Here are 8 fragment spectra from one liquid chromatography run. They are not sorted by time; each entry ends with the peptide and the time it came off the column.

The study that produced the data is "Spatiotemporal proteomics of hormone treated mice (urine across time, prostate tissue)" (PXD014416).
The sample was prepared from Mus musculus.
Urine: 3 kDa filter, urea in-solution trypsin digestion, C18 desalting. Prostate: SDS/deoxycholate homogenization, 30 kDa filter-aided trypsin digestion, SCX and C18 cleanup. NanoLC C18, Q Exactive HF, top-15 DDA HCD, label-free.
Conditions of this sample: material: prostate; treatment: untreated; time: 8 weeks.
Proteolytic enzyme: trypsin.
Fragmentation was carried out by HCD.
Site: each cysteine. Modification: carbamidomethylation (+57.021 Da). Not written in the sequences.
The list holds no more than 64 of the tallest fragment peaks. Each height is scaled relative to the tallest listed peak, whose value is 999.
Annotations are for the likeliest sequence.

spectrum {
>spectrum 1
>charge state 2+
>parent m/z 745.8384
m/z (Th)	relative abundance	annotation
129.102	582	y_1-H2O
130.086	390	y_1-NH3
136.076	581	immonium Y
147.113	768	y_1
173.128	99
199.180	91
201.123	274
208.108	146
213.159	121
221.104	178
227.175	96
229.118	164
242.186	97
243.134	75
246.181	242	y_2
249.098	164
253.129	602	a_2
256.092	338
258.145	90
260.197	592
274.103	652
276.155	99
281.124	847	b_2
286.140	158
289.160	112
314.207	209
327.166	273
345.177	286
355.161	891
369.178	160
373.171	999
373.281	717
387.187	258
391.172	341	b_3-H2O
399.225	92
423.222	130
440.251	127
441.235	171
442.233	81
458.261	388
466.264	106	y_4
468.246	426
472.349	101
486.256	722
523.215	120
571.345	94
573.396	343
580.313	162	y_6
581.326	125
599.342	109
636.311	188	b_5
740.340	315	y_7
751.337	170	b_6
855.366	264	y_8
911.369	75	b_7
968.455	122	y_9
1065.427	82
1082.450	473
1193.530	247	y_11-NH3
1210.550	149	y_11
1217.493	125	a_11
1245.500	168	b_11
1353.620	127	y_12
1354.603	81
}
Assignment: HE[+14.0157]QNIDCGGGYVK - 90%
RT: 26.7 min

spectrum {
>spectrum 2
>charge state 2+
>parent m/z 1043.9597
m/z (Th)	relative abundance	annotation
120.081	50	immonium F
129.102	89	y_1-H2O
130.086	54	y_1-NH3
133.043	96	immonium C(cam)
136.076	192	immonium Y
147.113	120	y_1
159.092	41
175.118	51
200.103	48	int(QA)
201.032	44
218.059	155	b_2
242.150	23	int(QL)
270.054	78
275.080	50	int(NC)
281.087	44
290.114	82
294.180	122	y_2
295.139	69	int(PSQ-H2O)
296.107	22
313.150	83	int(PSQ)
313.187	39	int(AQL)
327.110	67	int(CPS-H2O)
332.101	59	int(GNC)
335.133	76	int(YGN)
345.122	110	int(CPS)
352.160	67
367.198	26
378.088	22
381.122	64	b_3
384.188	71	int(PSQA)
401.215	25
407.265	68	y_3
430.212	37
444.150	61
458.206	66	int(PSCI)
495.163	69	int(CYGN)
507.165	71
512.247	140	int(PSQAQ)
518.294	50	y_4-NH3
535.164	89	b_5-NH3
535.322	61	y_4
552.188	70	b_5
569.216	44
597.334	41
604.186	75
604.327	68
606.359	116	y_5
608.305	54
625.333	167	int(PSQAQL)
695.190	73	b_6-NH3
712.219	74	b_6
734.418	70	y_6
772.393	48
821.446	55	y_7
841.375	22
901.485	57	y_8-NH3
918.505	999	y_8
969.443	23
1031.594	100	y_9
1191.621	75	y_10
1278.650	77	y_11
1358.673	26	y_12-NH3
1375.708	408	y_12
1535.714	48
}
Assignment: GCYGNCPSCIPSQAQLFK - 99%
RT: 62.6 min

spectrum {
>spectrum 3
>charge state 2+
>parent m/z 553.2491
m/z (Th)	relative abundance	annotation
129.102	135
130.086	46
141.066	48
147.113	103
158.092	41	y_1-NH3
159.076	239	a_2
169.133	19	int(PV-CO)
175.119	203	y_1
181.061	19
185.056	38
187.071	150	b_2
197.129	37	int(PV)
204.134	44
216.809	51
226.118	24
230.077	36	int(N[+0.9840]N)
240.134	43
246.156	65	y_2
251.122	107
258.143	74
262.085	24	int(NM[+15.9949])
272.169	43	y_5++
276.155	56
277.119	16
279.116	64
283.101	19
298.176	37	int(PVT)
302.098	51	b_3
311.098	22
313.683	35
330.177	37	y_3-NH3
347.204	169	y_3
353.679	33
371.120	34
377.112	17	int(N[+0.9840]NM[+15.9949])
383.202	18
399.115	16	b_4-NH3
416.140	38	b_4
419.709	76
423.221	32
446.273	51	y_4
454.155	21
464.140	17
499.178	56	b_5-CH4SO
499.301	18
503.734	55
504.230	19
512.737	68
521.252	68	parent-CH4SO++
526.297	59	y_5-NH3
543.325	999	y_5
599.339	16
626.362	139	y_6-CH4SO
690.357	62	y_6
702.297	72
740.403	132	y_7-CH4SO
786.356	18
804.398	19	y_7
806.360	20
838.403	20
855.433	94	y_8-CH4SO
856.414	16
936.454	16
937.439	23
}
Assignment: DAN[+0.9840]NM[+15.9949]PVTAR - 98%
RT: 13.4 min

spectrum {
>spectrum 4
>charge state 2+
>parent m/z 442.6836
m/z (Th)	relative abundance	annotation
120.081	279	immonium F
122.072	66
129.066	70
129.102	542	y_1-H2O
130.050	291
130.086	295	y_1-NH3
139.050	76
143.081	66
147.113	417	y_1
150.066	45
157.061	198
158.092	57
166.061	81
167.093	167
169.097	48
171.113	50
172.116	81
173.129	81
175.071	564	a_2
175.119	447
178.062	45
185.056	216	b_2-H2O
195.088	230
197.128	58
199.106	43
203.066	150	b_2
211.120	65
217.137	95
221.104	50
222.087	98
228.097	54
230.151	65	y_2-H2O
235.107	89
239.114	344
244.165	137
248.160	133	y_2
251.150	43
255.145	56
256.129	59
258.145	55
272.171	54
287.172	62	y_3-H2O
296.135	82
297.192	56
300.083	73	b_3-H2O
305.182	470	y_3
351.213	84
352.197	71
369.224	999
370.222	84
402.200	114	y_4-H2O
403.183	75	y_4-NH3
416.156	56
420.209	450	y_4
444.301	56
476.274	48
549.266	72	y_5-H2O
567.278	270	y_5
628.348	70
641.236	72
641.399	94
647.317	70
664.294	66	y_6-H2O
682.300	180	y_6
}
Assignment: DSDFN[+0.9840]GTK - 99%
RT: 12.6 min

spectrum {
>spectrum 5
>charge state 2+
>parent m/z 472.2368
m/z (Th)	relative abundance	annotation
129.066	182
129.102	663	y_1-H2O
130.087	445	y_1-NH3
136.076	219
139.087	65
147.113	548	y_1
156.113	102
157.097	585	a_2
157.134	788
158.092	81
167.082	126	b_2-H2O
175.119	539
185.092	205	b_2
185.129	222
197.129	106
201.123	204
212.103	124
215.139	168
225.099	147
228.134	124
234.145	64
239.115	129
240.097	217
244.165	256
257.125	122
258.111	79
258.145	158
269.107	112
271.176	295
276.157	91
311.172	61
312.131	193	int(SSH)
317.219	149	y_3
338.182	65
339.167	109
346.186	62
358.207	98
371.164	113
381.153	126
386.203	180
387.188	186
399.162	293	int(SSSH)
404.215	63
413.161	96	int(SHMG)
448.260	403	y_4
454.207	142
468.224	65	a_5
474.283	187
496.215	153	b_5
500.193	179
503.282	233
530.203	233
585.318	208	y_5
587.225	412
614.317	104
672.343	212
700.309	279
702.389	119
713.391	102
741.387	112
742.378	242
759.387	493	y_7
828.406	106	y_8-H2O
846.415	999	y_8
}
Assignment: PSSSHMGIK - 99%
RT: 13.1 min

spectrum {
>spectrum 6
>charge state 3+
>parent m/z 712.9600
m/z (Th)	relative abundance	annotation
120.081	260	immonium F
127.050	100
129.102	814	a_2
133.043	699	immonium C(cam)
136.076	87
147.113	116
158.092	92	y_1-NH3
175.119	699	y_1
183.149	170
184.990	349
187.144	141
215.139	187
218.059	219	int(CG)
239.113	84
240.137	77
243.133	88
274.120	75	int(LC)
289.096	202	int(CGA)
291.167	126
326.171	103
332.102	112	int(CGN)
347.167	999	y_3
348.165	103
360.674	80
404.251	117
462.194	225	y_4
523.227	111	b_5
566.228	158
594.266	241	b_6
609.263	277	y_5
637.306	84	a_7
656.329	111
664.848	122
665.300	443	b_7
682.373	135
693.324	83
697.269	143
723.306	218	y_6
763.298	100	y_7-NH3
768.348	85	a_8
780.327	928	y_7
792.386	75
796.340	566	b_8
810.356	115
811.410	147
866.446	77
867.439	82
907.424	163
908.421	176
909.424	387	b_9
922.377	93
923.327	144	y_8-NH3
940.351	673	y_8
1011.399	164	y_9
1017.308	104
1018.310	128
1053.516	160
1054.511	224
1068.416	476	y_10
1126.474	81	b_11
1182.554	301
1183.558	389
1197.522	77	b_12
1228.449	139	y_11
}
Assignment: VGDNHAAMLCGACGNFDGDR - 99%
RT: 44.2 min

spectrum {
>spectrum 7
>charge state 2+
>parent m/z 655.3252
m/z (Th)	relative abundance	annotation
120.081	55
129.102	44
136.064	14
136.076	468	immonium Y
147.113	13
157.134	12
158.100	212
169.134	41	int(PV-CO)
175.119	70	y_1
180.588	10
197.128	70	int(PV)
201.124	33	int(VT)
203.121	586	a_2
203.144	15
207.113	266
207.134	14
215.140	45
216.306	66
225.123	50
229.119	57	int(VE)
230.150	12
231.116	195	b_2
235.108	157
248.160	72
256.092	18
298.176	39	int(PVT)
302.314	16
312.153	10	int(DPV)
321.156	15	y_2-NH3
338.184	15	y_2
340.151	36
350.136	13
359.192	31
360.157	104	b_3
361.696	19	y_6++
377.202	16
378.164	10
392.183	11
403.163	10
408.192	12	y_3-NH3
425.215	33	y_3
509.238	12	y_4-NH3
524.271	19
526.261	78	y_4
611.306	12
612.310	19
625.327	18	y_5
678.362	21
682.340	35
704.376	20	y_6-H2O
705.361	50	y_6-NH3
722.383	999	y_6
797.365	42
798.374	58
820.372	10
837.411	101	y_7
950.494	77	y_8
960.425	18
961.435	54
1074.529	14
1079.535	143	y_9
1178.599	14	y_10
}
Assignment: MVELDPVTSYR - 99%
RT: 56.4 min

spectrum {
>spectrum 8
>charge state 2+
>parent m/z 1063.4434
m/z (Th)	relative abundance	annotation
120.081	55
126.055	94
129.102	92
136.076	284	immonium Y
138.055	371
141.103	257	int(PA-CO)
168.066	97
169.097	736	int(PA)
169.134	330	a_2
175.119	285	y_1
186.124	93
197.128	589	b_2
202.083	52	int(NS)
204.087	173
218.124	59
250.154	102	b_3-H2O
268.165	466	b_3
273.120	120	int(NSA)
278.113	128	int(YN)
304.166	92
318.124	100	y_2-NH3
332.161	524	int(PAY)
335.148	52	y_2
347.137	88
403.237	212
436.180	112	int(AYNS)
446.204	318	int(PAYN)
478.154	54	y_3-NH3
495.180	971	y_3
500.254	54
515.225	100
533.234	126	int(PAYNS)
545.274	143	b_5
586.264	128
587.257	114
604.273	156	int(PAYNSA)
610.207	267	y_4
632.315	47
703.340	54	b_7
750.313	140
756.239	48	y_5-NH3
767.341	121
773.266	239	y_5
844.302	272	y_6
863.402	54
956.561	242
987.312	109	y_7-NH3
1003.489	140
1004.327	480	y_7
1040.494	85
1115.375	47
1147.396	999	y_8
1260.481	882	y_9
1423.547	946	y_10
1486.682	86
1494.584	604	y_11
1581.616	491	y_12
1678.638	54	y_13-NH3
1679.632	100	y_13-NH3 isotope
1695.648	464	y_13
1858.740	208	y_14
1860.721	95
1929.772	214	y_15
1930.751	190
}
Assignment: VPAYNSAYIE[+14.0157]CAYDCCR - 90%
RT: 63.2 min